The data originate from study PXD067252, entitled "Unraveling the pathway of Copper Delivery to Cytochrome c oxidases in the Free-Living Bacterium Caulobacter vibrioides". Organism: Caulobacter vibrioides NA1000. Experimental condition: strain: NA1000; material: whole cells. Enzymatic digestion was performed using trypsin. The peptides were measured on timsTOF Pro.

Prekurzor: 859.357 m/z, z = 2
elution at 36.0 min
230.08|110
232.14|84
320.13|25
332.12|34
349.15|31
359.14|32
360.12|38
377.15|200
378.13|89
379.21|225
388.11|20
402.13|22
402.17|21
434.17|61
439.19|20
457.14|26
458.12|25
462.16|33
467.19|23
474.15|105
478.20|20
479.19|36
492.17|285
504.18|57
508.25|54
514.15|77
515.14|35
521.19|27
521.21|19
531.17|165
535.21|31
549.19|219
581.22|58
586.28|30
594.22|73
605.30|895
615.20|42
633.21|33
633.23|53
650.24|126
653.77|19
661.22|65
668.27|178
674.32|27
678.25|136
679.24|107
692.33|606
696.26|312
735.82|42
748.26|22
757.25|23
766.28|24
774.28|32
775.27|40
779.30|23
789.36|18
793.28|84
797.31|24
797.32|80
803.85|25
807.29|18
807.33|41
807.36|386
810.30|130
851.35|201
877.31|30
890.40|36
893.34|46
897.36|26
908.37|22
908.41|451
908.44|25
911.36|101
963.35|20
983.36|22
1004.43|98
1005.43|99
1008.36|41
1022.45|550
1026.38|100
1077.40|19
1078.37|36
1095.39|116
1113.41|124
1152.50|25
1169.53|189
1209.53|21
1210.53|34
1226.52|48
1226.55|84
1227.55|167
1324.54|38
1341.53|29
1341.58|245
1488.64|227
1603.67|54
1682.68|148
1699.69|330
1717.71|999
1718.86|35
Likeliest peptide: NDFDGFNTDSPEFGR
Chance of being right: 99%
Alternative assignments: none found
Mods: none | Monoisotopic mass: 1716.7016 Da | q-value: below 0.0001 | From protein: Vitamin B12 receptor (CCNA_01826, A0A0H3C7I0) | Position in protein: 258-272 | Taxon: Caulobacter vibrioides | Observed mass: 1716.699 Da
Explained peaks:
- precursor, 1717.71
- y5, 605.30
- y6, 692.33
- y9, 1022.45
- y8, 908.41
- y7, 807.36
- b6, 696.26
- b4, 492.17
- y12, 1341.58
- y13, 1488.64
- y3, 379.21
- b5, 549.19
- b3, 377.15
- y10, 1169.53
- a6, 668.27
- b6-H2O, 678.25
- b7, 810.30
- b10, 1113.41
- b10-H2O, 1095.39
- b2, 230.08
- b6-NH3, 679.24
- b8, 911.36
- b9, 1026.38
- y9-NH3, 1005.43
- y9-H2O, 1004.43
- DFD internal, 378.13
- y2, 232.14
- b7-NH3, 793.28
- y11, 1226.55
- DGFN internal, 434.17
- y4, 508.25
- y14, 1603.67
- b8-H2O, 893.34
- y13-H2O^2, 735.82
- b9-H2O, 1008.36
- y12-NH3, 1324.54
- b3-NH3, 360.12
- y8-H2O, 890.40
- b3-H2O, 359.14
- a3, 349.15
- y6-H2O, 674.32
- FDG internal, 320.13
- y10-NH3, 1152.50
- FDGF internal, 467.19
- y11-NH3, 1209.53
- FNTD internal, 478.20
- y7-H2O, 789.36